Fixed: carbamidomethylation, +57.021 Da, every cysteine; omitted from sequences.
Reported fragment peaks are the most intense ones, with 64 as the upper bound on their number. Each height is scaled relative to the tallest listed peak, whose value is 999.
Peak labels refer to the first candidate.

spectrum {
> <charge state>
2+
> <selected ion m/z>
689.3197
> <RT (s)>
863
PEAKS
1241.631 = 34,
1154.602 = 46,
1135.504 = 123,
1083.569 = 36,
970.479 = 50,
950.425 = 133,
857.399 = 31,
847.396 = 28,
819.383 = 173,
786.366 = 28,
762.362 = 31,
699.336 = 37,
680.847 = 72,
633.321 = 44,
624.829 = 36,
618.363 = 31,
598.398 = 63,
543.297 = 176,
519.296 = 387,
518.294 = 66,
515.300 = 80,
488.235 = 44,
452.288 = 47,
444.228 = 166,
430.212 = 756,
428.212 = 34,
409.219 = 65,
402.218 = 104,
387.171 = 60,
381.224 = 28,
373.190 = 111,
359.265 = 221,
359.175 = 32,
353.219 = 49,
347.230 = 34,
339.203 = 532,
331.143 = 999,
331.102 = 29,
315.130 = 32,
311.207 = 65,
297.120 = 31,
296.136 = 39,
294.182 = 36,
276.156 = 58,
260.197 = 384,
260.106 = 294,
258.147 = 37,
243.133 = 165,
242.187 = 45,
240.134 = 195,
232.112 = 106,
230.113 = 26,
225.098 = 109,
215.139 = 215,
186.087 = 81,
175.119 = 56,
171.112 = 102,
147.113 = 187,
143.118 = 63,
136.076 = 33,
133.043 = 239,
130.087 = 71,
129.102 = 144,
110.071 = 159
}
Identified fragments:
y2	260.197
a2	215.139
y1	147.113
y8	819.383
b2	243.133
y1-H2O	129.102
y9	950.425
y11	1135.504
y1-NH3	130.087
y5	518.294
y2-H2O	242.187
y6	633.321
b4	428.212
y3	347.230
int. EGQ	315.130
y7	762.362
int. EGQ-H2O	297.120
Potential peptides: {"LEGQMGEDGNSIK": 0.99}
Mods: none
Elemental formula: C55H92N16O23S
Theoretical neutral mass: 1376.6242 Da
Explained intensity: 24%
Backbone bonds with an ion: 9 of 12
Order not shown by the fragments: L1-E2, G3-Q4, G9-N10

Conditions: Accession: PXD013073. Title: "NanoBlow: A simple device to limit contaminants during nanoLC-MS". The sample derives from Mus musculus. Conditions of this sample: material: brain tryptic digest; dose: 500 ng peptide injected. The sample was digested using trypsin. Measured on Q Exactive (HCD).